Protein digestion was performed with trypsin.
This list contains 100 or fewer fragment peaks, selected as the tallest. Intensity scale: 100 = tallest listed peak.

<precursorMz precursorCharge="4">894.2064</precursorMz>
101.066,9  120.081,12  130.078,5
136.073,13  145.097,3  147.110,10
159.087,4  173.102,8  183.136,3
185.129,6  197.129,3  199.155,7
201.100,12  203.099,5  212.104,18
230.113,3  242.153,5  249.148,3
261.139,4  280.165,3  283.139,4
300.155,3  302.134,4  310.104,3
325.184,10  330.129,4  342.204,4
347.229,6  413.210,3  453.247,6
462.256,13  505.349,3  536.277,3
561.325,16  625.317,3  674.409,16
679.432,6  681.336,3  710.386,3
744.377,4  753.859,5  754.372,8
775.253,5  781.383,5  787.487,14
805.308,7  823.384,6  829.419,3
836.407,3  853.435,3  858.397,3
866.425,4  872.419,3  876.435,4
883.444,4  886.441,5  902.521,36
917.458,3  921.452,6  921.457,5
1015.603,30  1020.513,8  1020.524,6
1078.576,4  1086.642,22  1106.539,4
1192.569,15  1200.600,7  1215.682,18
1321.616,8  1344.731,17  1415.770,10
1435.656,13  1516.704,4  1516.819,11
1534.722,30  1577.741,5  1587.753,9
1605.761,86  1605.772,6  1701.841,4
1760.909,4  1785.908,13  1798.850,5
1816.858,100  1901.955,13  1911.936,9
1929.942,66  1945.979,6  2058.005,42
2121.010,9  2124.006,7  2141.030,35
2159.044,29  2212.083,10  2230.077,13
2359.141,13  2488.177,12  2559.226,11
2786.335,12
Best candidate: KRYGSSAGNVGDEGGVAPNIQTAEEALDLIVDSIK
Probability correct: 0.99
Competing matches: none found
Mods: none | Precursor error: +0.2 ppm | Cleavages seen: 21 of 34 | Stretches of unproven order: K1-N9, G11-D12, P18-N19, S33-K35
Annotation: 347.23 (y3), 462.26 (y4), 561.33 (y5), 674.41 (y6), 787.49 (y7), 902.52 (y8), 1015.60 (y9), 1086.64 (y10), 1215.68 (y11), 1344.73 (y12), 1415.77 (y13), 1516.82 (y14), 921.45 (b9), 1020.52 (b10), 1192.57 (b12), 1321.62 (b13), 1435.66 (b15), 1534.72 (b16), 1605.76 (b17), 1816.86 (b19), 1929.94 (b20), 2058.01 (b21), 2159.04 (b22), 2230.08 (b23), 2359.14 (b24), 2488.18 (b25), 2559.23 (b26), 1516.70 (b16-H2O), 1587.75 (b17-H2O), 1798.85 (b19-H2O), 1911.94 (b20-H2O), 2141.03 (b22-H2O), 2212.08 (b23-H2O), 1106.54 (b23-H2O++), 1605.77 (b32-NH3++), 1901.96 (a20), 185.13 (AL internal), 212.10 (PN internal), 230.11 (QT internal), 283.14 (APN internal), 300.16 (ALD internal), 302.13 (TAE internal), 330.13 (AEE internal), 342.20 (LDL internal), 453.25 (PNIQ internal)